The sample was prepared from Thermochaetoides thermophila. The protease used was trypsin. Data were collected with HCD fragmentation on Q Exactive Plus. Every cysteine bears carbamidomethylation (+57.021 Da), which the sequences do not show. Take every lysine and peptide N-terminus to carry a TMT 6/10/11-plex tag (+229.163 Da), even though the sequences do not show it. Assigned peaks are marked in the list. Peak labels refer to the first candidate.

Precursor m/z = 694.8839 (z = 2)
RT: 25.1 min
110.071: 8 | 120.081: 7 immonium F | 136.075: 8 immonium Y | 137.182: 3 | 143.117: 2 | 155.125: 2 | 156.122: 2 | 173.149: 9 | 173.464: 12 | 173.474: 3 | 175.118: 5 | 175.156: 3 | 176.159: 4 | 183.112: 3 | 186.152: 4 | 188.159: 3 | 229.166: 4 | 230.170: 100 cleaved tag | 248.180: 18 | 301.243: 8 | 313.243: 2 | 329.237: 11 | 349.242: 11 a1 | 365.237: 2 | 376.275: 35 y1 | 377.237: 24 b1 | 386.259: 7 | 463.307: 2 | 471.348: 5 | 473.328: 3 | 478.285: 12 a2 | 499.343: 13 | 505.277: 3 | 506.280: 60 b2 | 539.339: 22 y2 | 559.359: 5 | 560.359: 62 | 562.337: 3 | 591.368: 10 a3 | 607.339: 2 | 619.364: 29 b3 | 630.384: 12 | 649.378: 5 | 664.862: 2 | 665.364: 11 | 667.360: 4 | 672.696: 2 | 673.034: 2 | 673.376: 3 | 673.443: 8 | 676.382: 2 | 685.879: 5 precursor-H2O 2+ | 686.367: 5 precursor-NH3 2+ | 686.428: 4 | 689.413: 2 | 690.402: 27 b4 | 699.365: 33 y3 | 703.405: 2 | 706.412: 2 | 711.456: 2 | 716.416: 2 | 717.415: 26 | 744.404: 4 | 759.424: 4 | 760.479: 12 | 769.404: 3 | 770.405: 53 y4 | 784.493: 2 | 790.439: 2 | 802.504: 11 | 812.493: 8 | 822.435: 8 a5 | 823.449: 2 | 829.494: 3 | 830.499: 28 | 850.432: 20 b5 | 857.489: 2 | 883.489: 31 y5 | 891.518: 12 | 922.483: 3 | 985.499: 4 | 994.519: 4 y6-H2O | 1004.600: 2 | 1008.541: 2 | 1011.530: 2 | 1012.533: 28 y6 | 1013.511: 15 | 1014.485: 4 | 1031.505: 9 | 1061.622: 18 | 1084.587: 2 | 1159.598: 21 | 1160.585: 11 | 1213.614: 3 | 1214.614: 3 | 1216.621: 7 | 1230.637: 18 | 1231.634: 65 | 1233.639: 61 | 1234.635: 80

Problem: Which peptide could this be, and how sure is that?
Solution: FEIACYK
Match confidence: 0.99
Lower-ranked matches: nothing close

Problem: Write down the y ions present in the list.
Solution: y1, y2, y3, y4, y5 and y6.

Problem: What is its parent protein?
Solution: Ribosome maturation protein SDO1 (CTHT_0026450, G0S6J6, Chaetomium thermophilum), residues 27 to 33.

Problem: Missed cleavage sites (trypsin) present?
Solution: Count: 0.

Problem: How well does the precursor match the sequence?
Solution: We calculate m/z 694.8861, so the error is -3.1 ppm.